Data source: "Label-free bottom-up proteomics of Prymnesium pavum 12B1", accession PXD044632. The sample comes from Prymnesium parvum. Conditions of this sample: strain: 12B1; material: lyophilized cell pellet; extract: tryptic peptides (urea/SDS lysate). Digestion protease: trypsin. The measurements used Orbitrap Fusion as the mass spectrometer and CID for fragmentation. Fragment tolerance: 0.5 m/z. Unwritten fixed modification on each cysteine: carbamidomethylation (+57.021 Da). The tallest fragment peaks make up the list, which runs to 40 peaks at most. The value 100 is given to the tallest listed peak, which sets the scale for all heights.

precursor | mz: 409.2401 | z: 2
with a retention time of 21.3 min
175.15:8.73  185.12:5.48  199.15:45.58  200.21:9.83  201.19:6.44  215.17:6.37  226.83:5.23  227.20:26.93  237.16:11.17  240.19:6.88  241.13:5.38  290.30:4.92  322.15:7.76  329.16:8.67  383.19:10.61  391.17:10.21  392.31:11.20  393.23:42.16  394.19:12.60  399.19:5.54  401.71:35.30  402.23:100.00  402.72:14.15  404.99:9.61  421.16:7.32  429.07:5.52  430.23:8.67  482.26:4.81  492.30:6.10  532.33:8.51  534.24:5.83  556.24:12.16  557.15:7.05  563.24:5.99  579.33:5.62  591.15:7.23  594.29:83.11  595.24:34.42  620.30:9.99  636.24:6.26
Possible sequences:
  LLVTTDR [very likely]
Modified residues: none | Precursor mass error: -6.0 ppm | Backbone bonds with an ion: 5 of 6 | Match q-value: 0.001 | Species: Prymnesium parvum | Order not fixed by the main ion series: none
Assignments: a2 (199.15), b2 (227.20), y3 (391.17), y1 (175.15), y4 (492.30), y2 (290.30)